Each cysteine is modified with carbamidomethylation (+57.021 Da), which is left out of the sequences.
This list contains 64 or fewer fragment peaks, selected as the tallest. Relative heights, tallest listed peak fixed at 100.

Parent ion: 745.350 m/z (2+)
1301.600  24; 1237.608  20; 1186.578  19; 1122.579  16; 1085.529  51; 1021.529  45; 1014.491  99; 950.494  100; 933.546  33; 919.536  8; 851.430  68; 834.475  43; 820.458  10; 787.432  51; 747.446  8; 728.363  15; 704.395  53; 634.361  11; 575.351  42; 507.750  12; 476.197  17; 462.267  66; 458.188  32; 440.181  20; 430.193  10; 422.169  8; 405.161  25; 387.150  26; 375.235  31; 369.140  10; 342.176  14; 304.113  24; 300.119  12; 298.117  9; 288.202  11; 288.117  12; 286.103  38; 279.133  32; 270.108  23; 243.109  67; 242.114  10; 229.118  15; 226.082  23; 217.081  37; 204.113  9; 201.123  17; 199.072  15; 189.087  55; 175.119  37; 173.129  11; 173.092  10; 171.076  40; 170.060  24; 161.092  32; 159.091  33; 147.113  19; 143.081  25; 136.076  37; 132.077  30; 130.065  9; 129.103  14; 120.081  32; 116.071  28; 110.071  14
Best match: STDTAYM[Oxidation]ELSSLR (confidence 0.90)
Chemical formula: C61H100N16O25S
Calculated mass: 1488.6766 Da
Neutral mass: 1488.685 Da
Residues whose order the peaks leave open: S1-T2
Peaks accounted for:
1301.600  24 "y11"; 1237.608  20 "y11-CH4SO"; 1186.578  19 "y10"; 1122.579  16 "y10-CH4SO"; 1085.529  51 "y9"; 1021.529  45 "y9-CH4SO"; 1014.491  99 "y8"; 950.494  100 "y8-CH4SO"; 933.546  33 "?"; 919.536  8 "?"; 851.430  68 "y7"; 834.475  43 "?"; 820.458  10 "?"; 787.432  51 "y7-CH4SO"; 747.446  8 "?"; 728.363  15 "?"; 704.395  53 "y6"; 634.361  11 "?"; 575.351  42 "y5"; 507.750  12 "y8++"; 476.197  17 "b5"; 462.267  66 "y4"; 458.188  32 "b5-H2O"; 440.181  20 "?"; 430.193  10 "?"; 422.169  8 "?"; 405.161  25 "b4"; 387.150  26 "b4-H2O"; 375.235  31 "y3"; 369.140  10 "?"; 342.176  14 "?"; 304.113  24 "b3"; 300.119  12 "?"; 298.117  9 "?"; 288.202  11 "y2"; 288.117  12 "int. DTA"; 286.103  38 "b3-H2O"; 279.133  32 "?"; 270.108  23 "int. DTA-H2O"; 243.109  67 "?"; 242.114  10 "?"; 229.118  15 "?"; 226.082  23 "?"; 217.081  37 "int. TD"; 204.113  9 "?"; 201.123  17 "int. LS"; 199.072  15 "int. TD-H2O"; 189.087  55 "b2"; 175.119  37 "y1"; 173.129  11 "int. LS-CO"; 173.092  10 "int. TA"; 171.076  40 "b2-H2O"; 170.060  24 "?"; 161.092  32 "a2"; 159.091  33 "?"; 147.113  19 "?"; 143.081  25 "?"; 136.076  37 "Y immonium"; 132.077  30 "?"; 130.065  9 "?"; 129.103  14 "?"; 120.081  32 "?"; 116.071  28 "?"; 110.071  14 "?"

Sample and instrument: The sample was prepared from Homo sapiens. Recorded for this sample: material: serum antibodies; clinical group: pemphigus; extract: desmoglein affinity-purified (bound) fraction; method: LC-MS/MS, Q Exactive Plus. Which fragmentation method? HCD.